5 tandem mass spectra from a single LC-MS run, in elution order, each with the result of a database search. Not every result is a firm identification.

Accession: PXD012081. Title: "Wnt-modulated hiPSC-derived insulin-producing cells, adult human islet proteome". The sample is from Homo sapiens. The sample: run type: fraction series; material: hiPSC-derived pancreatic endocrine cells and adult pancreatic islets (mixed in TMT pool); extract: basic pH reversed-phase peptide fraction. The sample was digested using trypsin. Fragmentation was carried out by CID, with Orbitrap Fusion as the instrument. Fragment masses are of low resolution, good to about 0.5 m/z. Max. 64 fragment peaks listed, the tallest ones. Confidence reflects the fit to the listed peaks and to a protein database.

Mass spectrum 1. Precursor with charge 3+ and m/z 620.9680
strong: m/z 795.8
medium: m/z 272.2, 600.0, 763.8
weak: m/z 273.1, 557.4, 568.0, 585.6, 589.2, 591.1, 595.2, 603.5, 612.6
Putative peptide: (+229.16)-GTQASM(+15.99)VC(+57.02)GVTHDPR
Certainty: low, 60%
Other contenders: none
Interpreted peaks: 272.2 -> y2, 795.8 -> b13^2

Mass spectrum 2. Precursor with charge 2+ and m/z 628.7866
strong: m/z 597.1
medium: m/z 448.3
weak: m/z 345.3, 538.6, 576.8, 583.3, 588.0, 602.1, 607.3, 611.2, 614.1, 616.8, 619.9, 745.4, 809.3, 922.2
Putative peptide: (+229.16)-DM(+15.99)AMDLC(+57.02)R
Certainty: low, 50%
Other contenders: (+229.16)-DMAM(+15.99)DLC(+57.02)R [low, 40%]
Interpreted peaks (top candidate): 448.3 -> y3, 619.9 -> precursor-H2O^2, 809.3 -> b5

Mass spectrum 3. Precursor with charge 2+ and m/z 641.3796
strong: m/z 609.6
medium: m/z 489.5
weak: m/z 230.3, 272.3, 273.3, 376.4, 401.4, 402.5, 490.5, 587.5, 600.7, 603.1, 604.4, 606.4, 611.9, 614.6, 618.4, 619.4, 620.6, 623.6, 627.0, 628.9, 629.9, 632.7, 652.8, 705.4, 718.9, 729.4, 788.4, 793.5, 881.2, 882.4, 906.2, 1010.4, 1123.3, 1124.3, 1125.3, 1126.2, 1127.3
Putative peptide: (+229.16)-SIM(+15.99)TDIK(+229.16)
Certainty: high, 85%
Other contenders: none
Modifications: a TMT 6/10/11-plex tag on the N-terminus, oxidation on M3 and a TMT 6/10/11-plex tag on K7
Interpreted peaks: 376.4 -> y1, 489.5 -> y2, 490.5 -> y2 isotope, 632.7 -> precursor-H2O^2, 793.5 -> b5

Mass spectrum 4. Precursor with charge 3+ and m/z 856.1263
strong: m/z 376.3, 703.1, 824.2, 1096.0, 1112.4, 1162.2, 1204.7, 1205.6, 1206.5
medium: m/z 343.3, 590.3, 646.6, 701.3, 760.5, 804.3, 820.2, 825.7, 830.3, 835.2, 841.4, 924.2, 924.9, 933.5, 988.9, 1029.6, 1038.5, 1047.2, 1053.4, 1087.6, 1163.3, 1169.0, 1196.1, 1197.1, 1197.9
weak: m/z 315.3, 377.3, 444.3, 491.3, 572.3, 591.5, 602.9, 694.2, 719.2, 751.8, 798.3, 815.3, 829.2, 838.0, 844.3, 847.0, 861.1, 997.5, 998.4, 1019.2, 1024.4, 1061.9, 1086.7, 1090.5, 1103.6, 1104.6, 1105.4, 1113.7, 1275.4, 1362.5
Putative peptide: (+229.16)-LTQEC(+57.02)GEDLSK(+229.16)QEVDK(+229.16)
Certainty: very high, 99%
Other contenders: none
Modifications: a TMT 6/10/11-plex tag on the N-terminus, carbamidomethylation on C5, a TMT 6/10/11-plex tag on K11 and a TMT 6/10/11-plex tag on K16
Interpreted peaks: 315.3 -> a1, 343.3 -> b1, 376.3 -> y1, 377.3 -> y1 isotope, 444.3 -> b2, 491.3 -> y2, 590.3 -> y3, 591.5 -> y3 isotope, 602.9 -> y6^2, 646.6 -> y7^2, 701.3 -> b4, 703.1 -> y8^2, 719.2 -> y4, 760.5 -> y9^2, 830.3 -> y5-NH3, 933.5 -> y12^2, 988.9 -> b13^2, 1029.6 -> b14-H2O^2 or b7-H2O, 1038.5 -> b14^2, 1047.2 -> b7, 1053.4 -> y14-NH3^2 or y14-H2O^2, 1061.9 -> y14^2, 1096.0 -> b15^2, 1103.6 -> y15-H2O^2, 1112.4 -> y15^2, 1162.2 -> b8, 1163.3 -> b8 isotope, 1204.7 -> y6, 1205.6 -> y6 isotope, 1275.4 -> b9, 1362.5 -> b10

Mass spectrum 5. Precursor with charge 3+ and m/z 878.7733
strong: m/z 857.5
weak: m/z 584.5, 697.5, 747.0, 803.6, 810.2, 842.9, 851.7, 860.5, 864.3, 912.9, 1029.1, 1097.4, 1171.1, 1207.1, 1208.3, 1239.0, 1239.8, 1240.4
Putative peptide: (+229.16)-FC(+57.02)GSEK(+229.16)PEVITSQYNNM(+15.99)R
Certainty: high, 90%
Other contenders: none
Modifications: a TMT 6/10/11-plex tag on the N-terminus, carbamidomethylation on C2, a TMT 6/10/11-plex tag on K6 and oxidation on M17
Interpreted peaks: 584.5 -> b6^2, 697.5 -> b8^2, 747.0 -> b9^2, 803.6 -> b10^2